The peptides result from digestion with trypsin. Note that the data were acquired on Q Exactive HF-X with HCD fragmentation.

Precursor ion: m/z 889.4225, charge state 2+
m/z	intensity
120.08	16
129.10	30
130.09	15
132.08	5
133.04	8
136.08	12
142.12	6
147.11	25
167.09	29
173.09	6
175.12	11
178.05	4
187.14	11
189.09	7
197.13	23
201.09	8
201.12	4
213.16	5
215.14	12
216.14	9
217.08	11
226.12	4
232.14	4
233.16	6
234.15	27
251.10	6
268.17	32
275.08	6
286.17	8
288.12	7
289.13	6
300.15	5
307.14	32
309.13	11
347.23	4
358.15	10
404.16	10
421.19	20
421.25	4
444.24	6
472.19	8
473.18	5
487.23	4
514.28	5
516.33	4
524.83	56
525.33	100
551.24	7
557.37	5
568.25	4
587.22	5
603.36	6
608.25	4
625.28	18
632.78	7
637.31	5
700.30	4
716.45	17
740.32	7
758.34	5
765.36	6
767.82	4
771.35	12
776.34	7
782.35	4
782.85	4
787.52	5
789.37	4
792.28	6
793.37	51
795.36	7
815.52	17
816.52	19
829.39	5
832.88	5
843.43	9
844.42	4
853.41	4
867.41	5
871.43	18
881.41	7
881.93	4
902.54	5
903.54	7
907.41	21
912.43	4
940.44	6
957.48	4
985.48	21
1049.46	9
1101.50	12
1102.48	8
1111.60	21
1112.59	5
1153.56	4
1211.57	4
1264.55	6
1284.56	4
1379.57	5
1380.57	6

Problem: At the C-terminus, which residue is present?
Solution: Lysine, written K.

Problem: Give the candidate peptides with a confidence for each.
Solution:
* LTALDYH[Carbamidomethyl]NPAGFNC[Carbamidomethyl]K (highly likely)

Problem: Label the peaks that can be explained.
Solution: 793.37 (y7), 307.14 (y2), 268.17 (b3-H2O), 129.10 (y1-H2O), 147.11 (y1), 197.13 (b2-H2O), 907.41 (y8), 985.48 (b8), 421.19 (y3), 871.43 (b7), 625.28 (y5), 120.08 (imm(F)), 130.09 (y1-NH3), 1101.50 (y9), 136.08 (imm(Y)), 215.14 (b2), 187.14 (a2), 404.16 (y3-NH3), 843.43 (a7), 286.17 (b3), 133.04 (imm(C(cam))), 472.19 (internal YH[Carbamidomethyl]N), 776.34 (y7-NH3), 551.24 (y9++), 632.78 (y10++), 1264.55 (y10), 1380.57 (y11 iso1), 289.13 (y2-H2O), 300.15 (internal ALD), 1379.57 (y11), 587.22 (internal DYH[Carbamidomethyl]N), 514.28 (b5), 832.88 (y14++), 782.85 (y13++ iso1), 568.25 (y4), 957.48 (a8), 226.12 (internal PAG), 1153.56 (b10), 608.25 (y5-NH3), 782.35 (y13++), 487.23 (internal PAGFN), 853.41 (b7-H2O)

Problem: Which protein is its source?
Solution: RNA transcription, translation and transport factor protein (RTRAF, Q9Y224), residues 6 to 20.

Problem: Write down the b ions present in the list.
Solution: b2, b3, b5, b7, b8 and b10.

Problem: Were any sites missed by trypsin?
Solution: None present.

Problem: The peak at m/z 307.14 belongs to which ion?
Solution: The ion y2 accounts for m/z 307.14: the last 2 residues (CK), charge 1+.